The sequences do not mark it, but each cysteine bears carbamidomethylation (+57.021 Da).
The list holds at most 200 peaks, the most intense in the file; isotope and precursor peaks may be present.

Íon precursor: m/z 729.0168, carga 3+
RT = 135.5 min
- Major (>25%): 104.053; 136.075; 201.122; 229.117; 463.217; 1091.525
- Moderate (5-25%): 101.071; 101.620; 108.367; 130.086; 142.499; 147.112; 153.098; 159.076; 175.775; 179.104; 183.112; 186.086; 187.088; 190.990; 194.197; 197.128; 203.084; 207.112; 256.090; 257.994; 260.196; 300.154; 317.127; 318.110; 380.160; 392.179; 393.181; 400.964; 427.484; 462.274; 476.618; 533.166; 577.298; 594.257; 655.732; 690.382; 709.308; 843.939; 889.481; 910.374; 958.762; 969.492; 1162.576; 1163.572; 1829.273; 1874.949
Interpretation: DLYAMMGQIASDAQIDAMIK
Confidence: firm
Other contenders: -
Mods: none
Theoretical neutral mass: 2184.0265 Da
Bond coverage: 13 of 19
Measured neutral mass: 2184.029 Da
Stretches of unproven order: D1-L2, M6-Q8, S11-D12, A13-Q14, A17-M18
Labelled peaks:
y1 147.112
y2 260.196
y4 462.274
y5 577.298
y6 690.382
y8 889.481
y10 1091.525
y11 1162.576
b2 229.117
b3 392.179
b4 463.217
b5 594.257
b8 910.374
y1-NH3 130.086
a2 201.122
internal-AS 159.076
internal-GQ 186.086
internal-AM 203.084
internal-IDA 300.154
internal-MGQ 317.127
internal-DAM 318.110
imm Q 101.071
imm M 104.053
imm Y 136.075
internal-GQ isotope 187.088
y11 isotope 1163.572

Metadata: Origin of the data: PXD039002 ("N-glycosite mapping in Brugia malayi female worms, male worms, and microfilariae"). Biological source: Brugia malayi. Experimental condition: material: whole worms; time: adult female; treatment: PNGase F deglycosylation in 18O water; extract: total tryptic peptides (no enrichment). The proteins had been digested by trypsin. Instrument used: Q Exactive. Fragmentation used: HCD.